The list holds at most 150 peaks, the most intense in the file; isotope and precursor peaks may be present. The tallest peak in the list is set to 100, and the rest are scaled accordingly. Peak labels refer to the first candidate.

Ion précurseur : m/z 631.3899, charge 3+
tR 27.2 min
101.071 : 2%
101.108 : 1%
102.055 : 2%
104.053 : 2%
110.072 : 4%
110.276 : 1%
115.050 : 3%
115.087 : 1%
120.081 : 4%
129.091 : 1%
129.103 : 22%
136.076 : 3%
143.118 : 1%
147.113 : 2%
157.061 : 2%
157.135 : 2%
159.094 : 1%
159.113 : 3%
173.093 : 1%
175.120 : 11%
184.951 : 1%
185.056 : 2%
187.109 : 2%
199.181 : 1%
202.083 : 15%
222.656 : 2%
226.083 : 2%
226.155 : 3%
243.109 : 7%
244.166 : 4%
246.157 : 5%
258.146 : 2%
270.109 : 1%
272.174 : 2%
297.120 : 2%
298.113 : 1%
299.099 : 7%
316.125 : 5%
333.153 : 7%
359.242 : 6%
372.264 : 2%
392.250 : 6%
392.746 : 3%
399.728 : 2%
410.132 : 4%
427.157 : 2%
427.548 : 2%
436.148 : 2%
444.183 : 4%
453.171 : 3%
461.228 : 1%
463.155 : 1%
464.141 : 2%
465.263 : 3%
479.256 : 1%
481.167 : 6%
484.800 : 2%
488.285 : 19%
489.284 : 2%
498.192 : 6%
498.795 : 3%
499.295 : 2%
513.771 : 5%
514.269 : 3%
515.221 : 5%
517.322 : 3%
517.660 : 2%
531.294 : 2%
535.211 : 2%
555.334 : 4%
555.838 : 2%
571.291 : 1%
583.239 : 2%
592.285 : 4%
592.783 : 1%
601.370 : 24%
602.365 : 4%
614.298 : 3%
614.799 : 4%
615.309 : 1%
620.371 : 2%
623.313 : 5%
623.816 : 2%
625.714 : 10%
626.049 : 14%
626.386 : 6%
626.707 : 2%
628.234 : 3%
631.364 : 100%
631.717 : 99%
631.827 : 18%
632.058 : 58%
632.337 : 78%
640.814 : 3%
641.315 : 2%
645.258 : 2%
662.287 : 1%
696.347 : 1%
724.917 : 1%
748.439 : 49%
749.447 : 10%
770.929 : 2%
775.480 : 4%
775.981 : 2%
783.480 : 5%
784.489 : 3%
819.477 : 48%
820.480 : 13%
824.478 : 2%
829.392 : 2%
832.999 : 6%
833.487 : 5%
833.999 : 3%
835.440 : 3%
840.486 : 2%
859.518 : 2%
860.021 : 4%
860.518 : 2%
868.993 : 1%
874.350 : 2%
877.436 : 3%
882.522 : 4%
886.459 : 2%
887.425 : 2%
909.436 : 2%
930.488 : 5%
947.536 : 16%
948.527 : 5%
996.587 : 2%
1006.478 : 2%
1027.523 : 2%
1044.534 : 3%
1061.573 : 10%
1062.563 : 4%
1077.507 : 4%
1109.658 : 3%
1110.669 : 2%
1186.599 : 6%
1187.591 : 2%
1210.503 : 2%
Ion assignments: 175.120 = y1; 222.656 = y3++; 783.480 = y6; 392.250 = y6++; 775.480 = y13++; 517.322 = y13+++; 832.999 = y14++; 882.522 = y15++; 399.728 = b7++; 996.587 = b9; 498.795 = b9++; 1109.658 = b10; 555.334 = b10++; 724.917 = b13++; 859.518 = b15++; 824.478 = y14-NH3++; 101.108 = a1; 625.714 = prec-NH3+++; 102.055 = Imm-E; 499.295 = b9++ isotope; 517.660 = y13+++ isotope; 555.838 = b10++ isotope; 626.049 = prec-NH3+++ isotope; 626.386 = prec-NH3+++ 2nd isotope; 775.981 = y13++ isotope; 784.489 = y6 isotope; 860.021 = b15++ isotope; 860.518 = b15++ 2nd isotope; 1110.669 = b10 isotope
Putative peptide: KVDELGRVVIPIELRR (90%)
Mods: none; Molecular formula: C84H150N26O23; Intensity explained: 12%; Bond coverage: 8 of 15; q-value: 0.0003; Observed mass: 1891.148 Da

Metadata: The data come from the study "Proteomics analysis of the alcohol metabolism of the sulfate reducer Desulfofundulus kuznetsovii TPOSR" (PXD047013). This sample is of Desulfofundulus sp. TPOSR origin. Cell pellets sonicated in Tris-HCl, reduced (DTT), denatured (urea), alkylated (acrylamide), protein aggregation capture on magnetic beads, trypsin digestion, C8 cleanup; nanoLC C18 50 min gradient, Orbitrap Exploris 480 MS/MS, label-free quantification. Sample details: strain: TPOSR (DSM 110707); genome: GCF_011393055.1; material: cells; treatment: lactate (20 mM) as electron donor; time: mid-exponential phase. Digested with trypsin. Acquisition: HCD on Orbitrap Exploris 480.